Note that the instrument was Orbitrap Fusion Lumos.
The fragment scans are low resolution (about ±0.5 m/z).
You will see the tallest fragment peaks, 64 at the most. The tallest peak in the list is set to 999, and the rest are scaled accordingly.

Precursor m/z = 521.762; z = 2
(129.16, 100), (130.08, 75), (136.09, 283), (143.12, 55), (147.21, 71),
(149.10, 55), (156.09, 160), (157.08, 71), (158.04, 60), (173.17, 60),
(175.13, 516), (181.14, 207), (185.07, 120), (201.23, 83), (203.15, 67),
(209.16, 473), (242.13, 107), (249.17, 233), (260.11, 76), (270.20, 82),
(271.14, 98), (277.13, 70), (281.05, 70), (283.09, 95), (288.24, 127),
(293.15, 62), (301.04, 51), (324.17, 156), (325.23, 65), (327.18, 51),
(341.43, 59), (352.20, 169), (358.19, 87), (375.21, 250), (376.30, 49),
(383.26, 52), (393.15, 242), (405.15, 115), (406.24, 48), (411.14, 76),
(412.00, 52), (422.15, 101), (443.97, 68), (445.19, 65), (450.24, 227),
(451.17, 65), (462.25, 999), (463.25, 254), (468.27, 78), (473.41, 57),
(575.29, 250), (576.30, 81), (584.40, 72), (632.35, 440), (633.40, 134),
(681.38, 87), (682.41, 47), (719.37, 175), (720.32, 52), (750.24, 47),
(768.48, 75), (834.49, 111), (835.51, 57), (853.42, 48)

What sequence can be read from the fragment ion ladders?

With a charge of 2+, the precursor at m/z 521.762 amounts to 1041.509 Da as a neutral molecule.

y ladder, read from the C-terminal end, beginning with water plus a proton (19.018):
y1 175.13: +156.11 = R
y2 288.24: +113.11 = L/I
y3 375.21: +86.97 = S
y4 462.25: +87.04 = S
y5 575.29: +113.04 = L/I
y6 632.35: +57.06 = G
y7 719.37: +87.02 = S
y8 834.49: +115.12 = D
Subtracting the last y ion from MH+: 208.03 = maybe A + H; order not shown

The b series is read from the N-terminus and starts from a proton (1.007):
b2 209.16: +208.15 = maybe A + H; order not shown
b3 324.17: +115.01 = D
b4 411.14: +86.97 = S
b5 468.27: +57.13 = G

These singly charged ions give only part of the sequence: <gap 208.15>DSGLSSLR. Read L as L or I.

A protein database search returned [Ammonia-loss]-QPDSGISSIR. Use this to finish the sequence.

[Ammonia-loss]-QP accounts for the 208.15 gap (calc. 208.085).
The whole peptide comes to 1041.509 Da, against 1041.509 measured.

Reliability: very strong
Explained peaks: 175.13 (y1), 288.24 (y2), 375.21 (y3), 462.25 (y4), 575.29 (y5), 632.35 (y6), 719.37 (y7), 834.49 (y8), 209.16 (b2), 324.17 (b3), 411.14 (b4), 468.27 (b5), 270.20 (y2-H2O), 271.14 (y2-NH3), 358.19 (y3-NH3), 393.15 (b4-H2O), 450.24 (b5-H2O), 181.14 (a2), 376.30 (y3 iso1), 463.25 (y4 iso1), 576.30 (y5 iso1), 633.40 (y6 iso1), 720.32 (y7 iso1), 835.51 (y8 iso1)